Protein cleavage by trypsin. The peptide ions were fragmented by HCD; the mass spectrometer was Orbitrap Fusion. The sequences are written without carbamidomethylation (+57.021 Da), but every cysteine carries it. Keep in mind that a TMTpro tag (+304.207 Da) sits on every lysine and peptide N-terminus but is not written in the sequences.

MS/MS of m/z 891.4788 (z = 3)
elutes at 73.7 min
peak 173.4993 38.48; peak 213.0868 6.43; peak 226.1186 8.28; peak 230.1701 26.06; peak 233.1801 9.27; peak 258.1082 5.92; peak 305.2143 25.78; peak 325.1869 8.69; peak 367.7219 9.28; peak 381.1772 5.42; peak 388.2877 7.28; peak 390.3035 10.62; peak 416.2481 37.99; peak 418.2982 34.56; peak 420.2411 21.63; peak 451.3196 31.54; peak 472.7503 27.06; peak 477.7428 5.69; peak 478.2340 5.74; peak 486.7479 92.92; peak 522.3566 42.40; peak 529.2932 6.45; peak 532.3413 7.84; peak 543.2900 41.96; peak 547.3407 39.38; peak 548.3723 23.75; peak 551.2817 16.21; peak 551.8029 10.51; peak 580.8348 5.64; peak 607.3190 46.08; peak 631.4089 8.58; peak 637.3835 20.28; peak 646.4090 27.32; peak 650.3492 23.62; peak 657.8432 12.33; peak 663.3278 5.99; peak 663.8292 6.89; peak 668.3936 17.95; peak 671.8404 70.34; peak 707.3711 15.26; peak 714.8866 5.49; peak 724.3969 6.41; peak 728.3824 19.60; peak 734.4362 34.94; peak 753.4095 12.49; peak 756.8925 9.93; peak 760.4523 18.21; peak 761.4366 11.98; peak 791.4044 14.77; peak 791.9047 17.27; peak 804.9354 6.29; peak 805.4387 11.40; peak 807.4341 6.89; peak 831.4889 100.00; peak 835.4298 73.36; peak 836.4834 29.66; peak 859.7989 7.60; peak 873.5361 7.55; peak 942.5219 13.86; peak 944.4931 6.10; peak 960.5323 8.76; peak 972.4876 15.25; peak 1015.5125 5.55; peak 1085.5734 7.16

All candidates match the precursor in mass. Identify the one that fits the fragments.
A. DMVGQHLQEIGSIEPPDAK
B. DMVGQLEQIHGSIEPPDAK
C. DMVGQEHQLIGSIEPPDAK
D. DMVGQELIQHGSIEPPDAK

A - DMVGQHLQEIGSIEPPDAK.

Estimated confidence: secure
Fragment annotation:
ion	m/z
PD internal	213.0868
QE internal	258.1082
cleaved tag	305.2143
y_4^2+	367.7219
PPDA internal	381.1772
y_5^2+	416.2481
b_1	420.2411
y_1	451.3196
b_6-H2O^2+	477.7428
b_6-NH3^2+	478.2340
b_6^2+	486.7479
y_2	522.3566
b_7^2+	543.2900
b_2	551.2817
b_8^2+	607.3190
y_3	637.3835
b_3	650.3492
b_9-NH3^2+	663.3278
b_9-NH3^2+ M+1	663.8292
b_9^2+	671.8404
b_4	707.3711
b_10^2+	728.3824
y_4	734.4362
b_11^2+	756.8925
b_12-H2O^2+	791.4044
b_12-H2O^2+ M+1	791.9047
a_5	807.4341
y_5	831.4889
b_5	835.4298
y_6-H2O	942.5219
a_6	944.4931
y_6	960.5323
b_6	972.4876
b_7	1085.5734